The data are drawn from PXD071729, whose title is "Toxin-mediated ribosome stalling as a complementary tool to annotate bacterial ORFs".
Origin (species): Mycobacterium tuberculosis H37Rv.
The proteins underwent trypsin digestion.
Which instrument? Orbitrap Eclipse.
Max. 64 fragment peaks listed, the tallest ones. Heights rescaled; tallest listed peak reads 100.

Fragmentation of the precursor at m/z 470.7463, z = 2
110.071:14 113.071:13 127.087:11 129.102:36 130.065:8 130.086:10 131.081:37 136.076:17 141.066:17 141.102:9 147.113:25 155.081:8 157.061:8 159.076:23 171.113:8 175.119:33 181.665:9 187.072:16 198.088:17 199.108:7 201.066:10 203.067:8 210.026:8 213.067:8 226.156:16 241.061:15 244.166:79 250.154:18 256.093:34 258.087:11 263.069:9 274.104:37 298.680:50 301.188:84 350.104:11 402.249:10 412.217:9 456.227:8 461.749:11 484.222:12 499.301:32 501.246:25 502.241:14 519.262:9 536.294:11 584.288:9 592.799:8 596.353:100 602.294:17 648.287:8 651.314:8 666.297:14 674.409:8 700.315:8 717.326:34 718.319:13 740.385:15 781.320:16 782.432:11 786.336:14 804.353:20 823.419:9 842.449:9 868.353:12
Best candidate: GTGEPPGIGR
ID confidence: 65%
Other possibilities: GTGEPPGLGR [35%]
Precursor neutral mass: 939.478 Da
Peak identities (best match): 175.12: y1 | 402.25: y4 | 499.30: y5 | 250.15: y5++ | 596.35: y6 | 298.68: y6++ | 159.08: b2 | 141.07: b2-H2O | 198.09: b3-H2O | 131.08: a2